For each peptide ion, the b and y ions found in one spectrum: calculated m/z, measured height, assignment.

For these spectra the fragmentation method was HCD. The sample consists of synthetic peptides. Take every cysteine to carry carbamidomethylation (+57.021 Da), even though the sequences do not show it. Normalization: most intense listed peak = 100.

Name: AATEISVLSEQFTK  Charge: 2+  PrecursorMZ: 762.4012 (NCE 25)
    m/z 143.081 intensiteit 6 [b2]
    m/z 147.113 intensiteit 7 [y1]
    m/z 244.129 intensiteit 13 [b3]
    m/z 248.160 intensiteit 11 [y2]
    m/z 373.172 intensiteit 43 [b4]
    m/z 395.229 intensiteit 13 [y3]
    m/z 476.261 intensiteit 1 [y8++]
    m/z 486.256 intensiteit 24 [b5]
    m/z 519.777 intensiteit 1 [y9++]
    m/z 523.287 intensiteit 11 [y4]
    m/z 573.288 intensiteit 8 [b6]
    m/z 576.319 intensiteit 2 [y10++]
    m/z 640.840 intensiteit 1 [y11++]
    m/z 652.330 intensiteit 17 [y5]
    m/z 672.356 intensiteit 8 [b7]
    m/z 691.364 intensiteit 4 [y12++]
    m/z 726.883 intensiteit 1 [y13++]
    m/z 739.362 intensiteit 64 [y6]
    m/z 785.440 intensiteit 5 [b8]
    m/z 852.446 intensiteit 72 [y7]
    m/z 872.472 intensiteit 1 [b9]
    m/z 951.515 intensiteit 27 [y8]
    m/z 1001.515 intensiteit 1 [b10]
    m/z 1038.547 intensiteit 100 [y9]
    m/z 1129.573 intensiteit 1 [b11]
    m/z 1151.631 intensiteit 28 [y10]
    m/z 1276.642 intensiteit 1 [b12]
    m/z 1280.673 intensiteit 8 [y11]
    m/z 1377.690 intensiteit 1 [b13]
    m/z 1381.721 intensiteit 3 [y12]

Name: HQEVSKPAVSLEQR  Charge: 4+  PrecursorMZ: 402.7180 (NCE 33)
    m/z 175.119 intensiteit 63 [y1]
    m/z 266.125 intensiteit 30 [b2]
    m/z 273.156 intensiteit 5 [y4++]
    m/z 303.178 intensiteit 68 [y2]
    m/z 395.167 intensiteit 20 [b3]
    m/z 432.220 intensiteit 100 [y3]
    m/z 439.230 intensiteit 37 [b8++]
    m/z 488.764 intensiteit 9 [b9++]
    m/z 494.236 intensiteit 22 [b4]
    m/z 532.280 intensiteit 8 [b10++]
    m/z 545.304 intensiteit 35 [y4]
    m/z 581.268 intensiteit 13 [b5]
    m/z 632.336 intensiteit 30 [y5]
    m/z 709.363 intensiteit 11 [b6]
    m/z 899.495 intensiteit 2 [y8]

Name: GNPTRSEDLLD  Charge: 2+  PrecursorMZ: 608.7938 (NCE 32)
    m/z 134.045 intensiteit 17 [y1]
    m/z 172.072 intensiteit 21 [b2]
    m/z 247.129 intensiteit 64 [y2]
    m/z 269.124 intensiteit 1 [b3]
    m/z 429.191 intensiteit 3 [b8++]
    m/z 485.733 intensiteit 15 [b9++]
    m/z 523.262 intensiteit 7 [y9++]
    m/z 526.273 intensiteit 6 [b5]
    m/z 542.275 intensiteit 3 [b10++]
    m/z 613.305 intensiteit 2 [b6]
    m/z 742.348 intensiteit 9 [b7]
    m/z 847.416 intensiteit 2 [y7]
    m/z 857.375 intensiteit 77 [b8]
    m/z 948.463 intensiteit 3 [y8]
    m/z 970.459 intensiteit 100 [b9]
    m/z 1045.516 intensiteit 27 [y9]
    m/z 1083.543 intensiteit 4 [b10]

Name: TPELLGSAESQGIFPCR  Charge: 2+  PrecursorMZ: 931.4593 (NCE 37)
    m/z 175.119 intensiteit 47 [y1]
    m/z 199.108 intensiteit 50 [b2]
    m/z 328.150 intensiteit 77 [b3]
    m/z 335.150 intensiteit 2 [y2]
    m/z 432.202 intensiteit 42 [y3]
    m/z 441.234 intensiteit 27 [b4]
    m/z 579.271 intensiteit 24 [y4]
    m/z 692.355 intensiteit 6 [y5]
    m/z 749.376 intensiteit 18 [y6]
    m/z 877.435 intensiteit 6 [y7]
    m/z 964.467 intensiteit 34 [y8]
    m/z 1093.510 intensiteit 18 [y9]
    m/z 1164.547 intensiteit 21 [y10]
    m/z 1251.579 intensiteit 25 [y11]
    m/z 1308.600 intensiteit 100 [y12]
    m/z 1421.684 intensiteit 43 [y13]
    m/z 1534.768 intensiteit 16 [y14]
    m/z 1663.811 intensiteit 6 [y15]

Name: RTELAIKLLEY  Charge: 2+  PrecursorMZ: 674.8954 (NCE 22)
    m/z 182.081 intensiteit 8 [y1]
    m/z 311.124 intensiteit 14 [y2]
    m/z 387.199 intensiteit 6 [b3]
    m/z 424.208 intensiteit 11 [y3]
    m/z 463.295 intensiteit 28 [b8++]
    m/z 500.283 intensiteit 10 [b4]
    m/z 519.837 intensiteit 54 [b9++]
    m/z 537.292 intensiteit 6 [y4]
    m/z 571.320 intensiteit 13 [b5]
    m/z 584.358 intensiteit 100 [b10++]
    m/z 665.387 intensiteit 13 [y5]
    m/z 684.404 intensiteit 88 [b6]
    m/z 812.499 intensiteit 31 [b7]
    m/z 925.583 intensiteit 24 [b8]
    m/z 1038.667 intensiteit 20 [b9]